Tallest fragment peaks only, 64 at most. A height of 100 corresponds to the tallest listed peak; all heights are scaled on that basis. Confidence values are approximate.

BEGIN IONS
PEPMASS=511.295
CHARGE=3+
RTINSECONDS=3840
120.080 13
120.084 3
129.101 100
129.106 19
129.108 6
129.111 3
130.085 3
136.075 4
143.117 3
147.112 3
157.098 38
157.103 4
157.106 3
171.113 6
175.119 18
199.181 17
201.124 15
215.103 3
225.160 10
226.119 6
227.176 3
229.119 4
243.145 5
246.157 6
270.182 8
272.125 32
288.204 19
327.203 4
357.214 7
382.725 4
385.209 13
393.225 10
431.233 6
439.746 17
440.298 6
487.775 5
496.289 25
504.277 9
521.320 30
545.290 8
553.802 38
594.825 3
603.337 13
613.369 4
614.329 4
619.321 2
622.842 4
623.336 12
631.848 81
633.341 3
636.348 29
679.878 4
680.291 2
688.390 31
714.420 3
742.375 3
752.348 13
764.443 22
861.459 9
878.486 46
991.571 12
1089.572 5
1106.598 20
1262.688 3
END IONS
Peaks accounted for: Imm-F = 120.080; a(1) = 129.101; int. IG-CO = 143.117; b(1) = 157.098; int. IG = 171.113; y(1) = 175.119; int. DI-CO = 201.124; int. VD = 215.103; int. DI = 229.119; int. NK = 243.145; y(2) = 246.157; b(2) = 270.182; int. GVD = 272.125; b(3) = 327.203; y(6)++ = 382.725; int. IGVD = 385.209; y(3) = 393.225; y(7)-NH3++ = 431.233; y(7)++ = 439.746; y(8)-NH3++ = 487.775; y(8)++ = 496.289; y(4) = 521.320; y(9)-NH3++ = 545.290; y(9)++ = 553.802; y(10)-NH3++ = 594.825; y(10)++ = 603.337; y(5)-NH3 = 619.321; y(11)-H2O++ = 622.842; y(11)-NH3++ = 623.336; y(11)++ = 631.848; y(5) = 636.348; y(12)-NH3++ = 679.878; y(12)++ = 688.390; y(6) = 764.443; y(7)-NH3 = 861.459; y(7) = 878.486; y(8) = 991.571; y(9)-NH3 = 1089.572; y(9) = 1106.598; y(11) = 1262.688
Match: [+43.0058]-IIGVDINKDKFAR (prob. 99%)
Calculated monoisotopic mass: 1530.8518 Da
Share of listed intensity explained: 82%
Bond coverage: 12 of 12
Source protein: Alcohol dehydrogenase class-3 (ADH5, P11766)
Organism: Homo sapiens
Order not shown by the fragments: none

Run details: This sample is of Homo sapiens origin. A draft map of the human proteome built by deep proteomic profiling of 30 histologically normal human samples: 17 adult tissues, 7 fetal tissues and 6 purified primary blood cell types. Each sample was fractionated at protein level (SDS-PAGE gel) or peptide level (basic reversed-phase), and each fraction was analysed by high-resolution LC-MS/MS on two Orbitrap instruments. The protease here was trypsin. The peptide ions were fragmented by HCD.